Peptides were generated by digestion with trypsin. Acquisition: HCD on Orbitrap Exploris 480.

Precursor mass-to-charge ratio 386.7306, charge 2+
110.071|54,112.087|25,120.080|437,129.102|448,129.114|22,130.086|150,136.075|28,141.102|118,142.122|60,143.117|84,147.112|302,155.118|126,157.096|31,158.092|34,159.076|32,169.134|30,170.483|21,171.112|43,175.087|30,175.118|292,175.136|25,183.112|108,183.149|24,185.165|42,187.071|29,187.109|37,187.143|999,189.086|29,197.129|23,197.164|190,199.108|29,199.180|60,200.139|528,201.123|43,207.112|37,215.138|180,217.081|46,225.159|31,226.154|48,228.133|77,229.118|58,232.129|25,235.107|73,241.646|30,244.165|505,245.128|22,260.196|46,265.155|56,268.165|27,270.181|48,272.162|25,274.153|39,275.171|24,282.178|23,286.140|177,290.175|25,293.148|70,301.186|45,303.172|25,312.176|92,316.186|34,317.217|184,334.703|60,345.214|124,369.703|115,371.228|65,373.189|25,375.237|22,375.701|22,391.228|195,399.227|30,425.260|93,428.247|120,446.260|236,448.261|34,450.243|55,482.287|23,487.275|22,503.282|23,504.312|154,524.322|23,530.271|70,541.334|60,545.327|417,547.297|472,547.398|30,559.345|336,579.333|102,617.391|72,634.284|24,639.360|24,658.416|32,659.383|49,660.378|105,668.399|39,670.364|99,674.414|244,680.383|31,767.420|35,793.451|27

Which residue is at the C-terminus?
Lysine, symbol K.

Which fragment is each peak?
147.112,y1 +K
260.196,y2 +I
317.217,y3 +G
446.260,y4 +E
545.327,y5 +V
658.416,y6 +I
228.133,b2 +NI
129.102,y1-H2O
130.086,y1-NH3
428.247,y4-H2O
200.139,a2
286.140,int VEG

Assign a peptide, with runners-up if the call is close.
{"NIVEGIK": "high, 99%"}

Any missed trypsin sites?
Missed sites: 0.

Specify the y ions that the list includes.
y1, y2, y3, y4, y5 and y6.

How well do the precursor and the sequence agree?
The calculated m/z comes out at 386.7318, for an error of -3.1 ppm.